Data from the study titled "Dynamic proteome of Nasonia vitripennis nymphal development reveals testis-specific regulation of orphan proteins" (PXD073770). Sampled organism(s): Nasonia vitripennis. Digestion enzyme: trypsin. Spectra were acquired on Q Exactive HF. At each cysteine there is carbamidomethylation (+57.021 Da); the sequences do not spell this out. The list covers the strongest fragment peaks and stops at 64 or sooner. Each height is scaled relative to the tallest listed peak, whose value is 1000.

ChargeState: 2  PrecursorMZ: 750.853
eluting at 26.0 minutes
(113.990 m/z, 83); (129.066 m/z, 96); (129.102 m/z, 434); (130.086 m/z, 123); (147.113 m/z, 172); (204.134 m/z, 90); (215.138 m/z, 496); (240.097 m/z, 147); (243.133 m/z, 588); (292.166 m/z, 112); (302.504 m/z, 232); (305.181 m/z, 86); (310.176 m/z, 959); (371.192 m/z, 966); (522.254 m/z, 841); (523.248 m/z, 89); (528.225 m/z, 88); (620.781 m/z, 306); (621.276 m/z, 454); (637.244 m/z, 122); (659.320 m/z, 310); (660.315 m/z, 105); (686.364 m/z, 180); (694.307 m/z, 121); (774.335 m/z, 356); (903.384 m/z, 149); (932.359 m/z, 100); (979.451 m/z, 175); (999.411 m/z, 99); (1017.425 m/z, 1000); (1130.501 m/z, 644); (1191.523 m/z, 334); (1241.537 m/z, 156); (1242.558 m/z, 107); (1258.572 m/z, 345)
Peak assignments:
* 147.11 = y1 +K
* 310.18 = y2 +Y
* 522.25 = y4 +PD
* 659.32 = y5 +H
* 774.34 = y6 +D
* 903.38 = y7 +E
* 1017.43 = y8 +N
* 1130.50 = y9 +I
* 1258.57 = y10 +Q
* 694.31 = y11^2 +E
* 243.13 = b2 +IE
* 371.19 = b3 +Q
* 979.45 = b8
* 1191.52 = b10 +PD
* 129.10 = y1-H2O
* 130.09 = y1-NH3
* 292.17 = y2-H2O
* 999.41 = y8-H2O
* 1241.54 = y10-NH3
* 620.78 = y10-H2O^2
* 621.28 = y10-NH3^2
* 215.14 = a2
Assignment: IEQINEDHPDYK - 99%
Molecular formula: C65H97N17O24
Theoretical neutral mass: 1499.6892 Da
Matched intensity: 86%
Bond coverage: 10 of 11
Source protein: CREG-like beta-barrel domain-containing protein (100115369, A0A7M7LUG3)
Position in protein: 133-144
Organism: Nasonia vitripennis
Measured neutral mass: 1499.691 Da
Residues the ladder does not order: P9-D10